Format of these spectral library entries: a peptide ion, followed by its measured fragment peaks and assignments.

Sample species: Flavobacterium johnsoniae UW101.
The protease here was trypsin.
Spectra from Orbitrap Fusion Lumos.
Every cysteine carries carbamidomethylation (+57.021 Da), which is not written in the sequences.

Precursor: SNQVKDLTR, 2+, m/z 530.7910
x=105.89 y=123 | x=118.95 y=132 | x=123.08 y=145
x=129.10 y=222 | x=129.23 y=144 | x=178.21 y=213
x=190.78 y=205 | x=202.08 y=318 b_2 | x=206.21 y=179
x=210.69 y=195 | x=258.32 y=199 | x=313.11 y=271 b_3-NH3
x=330.14 y=612 b_3 | x=389.25 y=315 y_3 | x=413.77 y=200
x=421.74 y=324 y_7-NH3^2 | x=427.72 y=215 | x=504.28 y=382 y_4
x=513.77 y=217 | x=522.28 y=539 precursor-NH3^2 | x=632.37 y=882 y_5
x=710.02 y=280 | x=731.44 y=999 y_6 | x=859.49 y=446 y_7
How sure: very strong

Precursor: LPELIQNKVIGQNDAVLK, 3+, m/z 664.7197
x=156.54 y=88 | x=183.15 y=205 a_2 | x=185.16 y=102
x=185.38 y=96 | x=188.93 y=115 | x=195.02 y=100
x=198.09 y=98 | x=199.11 y=267 PE-CO internal | x=211.14 y=213 b_2
x=227.10 y=448 PE internal | x=260.20 y=279 y_2 | x=264.31 y=120
x=286.45 y=104 | x=293.27 y=107 | x=314.71 y=128
x=325.11 y=109 | x=340.19 y=646 b_3 | x=353.95 y=108
x=412.74 y=108 | x=425.27 y=206 a_4 | x=453.27 y=210 b_4
x=461.77 y=126 | x=516.97 y=126 | x=580.35 y=124
x=627.03 y=263 y_17^3 | x=659.36 y=134 | x=696.44 y=145
x=705.39 y=163 y_13-NH3^2 | x=770.45 y=297 y_14^2 | x=823.46 y=190
x=826.98 y=219 y_15^2 | x=844.45 y=935 y_8 | x=891.51 y=309 y_16^2
x=932.77 y=126 | x=940.04 y=157 y_17^2 | x=957.53 y=999 y_9
x=984.46 y=120 | x=1056.60 y=267 y_10
How sure: very strong